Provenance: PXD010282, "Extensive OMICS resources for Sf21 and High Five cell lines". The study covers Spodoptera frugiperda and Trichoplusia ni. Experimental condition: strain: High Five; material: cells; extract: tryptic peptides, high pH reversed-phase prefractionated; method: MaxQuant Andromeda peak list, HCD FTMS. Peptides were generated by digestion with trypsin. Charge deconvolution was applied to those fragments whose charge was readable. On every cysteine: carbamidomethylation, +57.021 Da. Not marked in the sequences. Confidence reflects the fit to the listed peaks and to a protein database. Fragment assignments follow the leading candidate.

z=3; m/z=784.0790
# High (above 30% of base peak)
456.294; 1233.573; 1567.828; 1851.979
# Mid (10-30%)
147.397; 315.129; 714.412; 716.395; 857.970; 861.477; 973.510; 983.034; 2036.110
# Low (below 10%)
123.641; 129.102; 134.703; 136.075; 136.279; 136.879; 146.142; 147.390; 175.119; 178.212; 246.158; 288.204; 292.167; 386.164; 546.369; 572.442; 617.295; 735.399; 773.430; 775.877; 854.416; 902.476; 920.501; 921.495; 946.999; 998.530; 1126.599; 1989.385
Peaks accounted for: 175.119 -> y_1 | 716.395 -> y_6 | 773.430 -> y_7 | 902.476 -> y_8 | 973.510 -> y_9 | 1567.828 -> y_14 | 857.970 -> y_15^2+ | 1851.979 -> y_16 | 983.034 -> y_17^2+ | 2036.110 -> y_18 | 315.129 -> b_3 | 386.164 -> b_4
Assignment: GEQALHFVREPLAEGTVVNQR [secure, 99%]
Mods: none
Chemical formula: C102H164N32O32
Monoisotopic mass: 2349.2189 Da
Precursor mass error: -1.6 ppm
Matched intensity: 59%
Protein: Alanyl-tRNA editing protein Aarsd1 (LOC113498042, A0A7E5VZF1)
Species: Trichoplusia ni
Stretches of unproven order: G1-Q3, V8-L12, T16-Q20